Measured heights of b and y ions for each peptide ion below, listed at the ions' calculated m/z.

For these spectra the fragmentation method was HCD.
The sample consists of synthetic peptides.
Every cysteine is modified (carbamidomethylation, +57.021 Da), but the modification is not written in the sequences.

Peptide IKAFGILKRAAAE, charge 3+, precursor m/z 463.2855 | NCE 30
148.060	13 y1
219.098	2 y2
242.186	5 b2
313.223	1 b3
379.730	4 y7++
436.272	2 y8++
464.782	14 y9++
517.273	4 y5
538.317	19 y10++
573.835	100 y11++
585.380	2 b11++
620.898	3 b12++
630.397	3 b6
637.883	68 y12++
645.368	10 y6
758.452	12 y7
871.536	1 y8
928.557	8 y9
1075.626	2 y10
1146.663	1 y11

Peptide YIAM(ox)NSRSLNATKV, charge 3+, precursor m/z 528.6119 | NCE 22
277.155	17 b2
348.192	1 b3
532.309	2 y5
545.304	3 y10++
618.822	5 y11++
654.340	100 y12++
710.882	8 y13++

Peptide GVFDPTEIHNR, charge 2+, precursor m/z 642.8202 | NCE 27
157.097	19 b2
175.119	38 y1
289.162	6 y2
304.166	6 b3
419.193	12 b4
426.221	12 y3
433.728	75 y7++
491.241	19 y8++
539.305	12 y4
564.775	19 y9++
668.347	6 y5
769.395	19 y6
866.448	100 y7
981.475	25 y8
1128.543	12 y9

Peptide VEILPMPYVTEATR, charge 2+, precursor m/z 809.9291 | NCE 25
229.118	25 b2
342.202	52 b3
455.286	11 b4
468.743	7 y8++
552.339	2 b5
577.294	2 y5
582.790	18 y10++
639.332	11 y11++
683.380	2 b6
936.479	20 y8
1067.519	3 y9
1164.572	100 y10
1277.656	7 y11
1390.740	3 y12

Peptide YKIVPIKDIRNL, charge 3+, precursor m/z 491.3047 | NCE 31
132.102	5 y1
292.166	11 b2
301.189	3 b5++
379.730	9 y6++
402.246	5 y3
405.250	6 b3
436.272	4 y7++
479.292	2 b8++
484.798	100 y8++
504.318	10 b4
515.330	34 y4
534.332	27 y9++
590.874	17 y10++
601.371	6 b5
630.357	45 y5
654.922	22 y11++
714.455	3 b6
758.452	39 y6
871.536	7 y7
968.589	44 y8
1067.657	2 y9

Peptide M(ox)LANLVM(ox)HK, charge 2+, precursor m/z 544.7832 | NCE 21
261.127	80 b2
332.164	60 b3
431.207	20 y3
530.276	40 y4
559.291	20 b5
757.403	80 y6
828.440	100 y7